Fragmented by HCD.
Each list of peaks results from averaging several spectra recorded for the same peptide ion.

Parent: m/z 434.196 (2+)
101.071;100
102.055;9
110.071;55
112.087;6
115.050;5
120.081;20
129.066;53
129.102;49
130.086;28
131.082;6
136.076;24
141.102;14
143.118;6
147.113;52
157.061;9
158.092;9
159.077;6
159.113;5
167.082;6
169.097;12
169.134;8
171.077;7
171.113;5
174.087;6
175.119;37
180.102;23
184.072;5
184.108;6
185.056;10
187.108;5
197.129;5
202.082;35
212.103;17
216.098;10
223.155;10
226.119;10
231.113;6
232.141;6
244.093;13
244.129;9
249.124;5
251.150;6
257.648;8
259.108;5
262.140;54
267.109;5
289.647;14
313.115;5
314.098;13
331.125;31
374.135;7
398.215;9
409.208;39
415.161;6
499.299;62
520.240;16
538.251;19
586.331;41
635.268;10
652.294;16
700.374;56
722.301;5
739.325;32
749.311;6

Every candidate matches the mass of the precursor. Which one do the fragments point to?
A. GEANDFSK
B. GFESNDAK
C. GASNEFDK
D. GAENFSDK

C, GASNEFDK. Matches (b and y ions) = 1 for A, 1 for B, 8 for C and 4 for D.

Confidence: 0.99
Marked peaks:
* 101.071 = a2+
* 102.055 = immonium E
* 120.081 = immonium F
* 129.066 = b2+
* 129.102 = y1-H2O+
* 130.086 = y1-NH3+
* 147.113 = y1+
* 216.098 = b3+
* 244.129 = y2-H2O+
* 262.140 = y2+
* 313.115 = b4-NH3+
* 331.125 = internal SNE
* 409.208 = y3+
* 520.240 = y4-H2O+
* 538.251 = y4+
* 635.268 = y5-NH3+
* 652.294 = y5+
* 722.301 = y6-NH3+
* 739.325 = y6+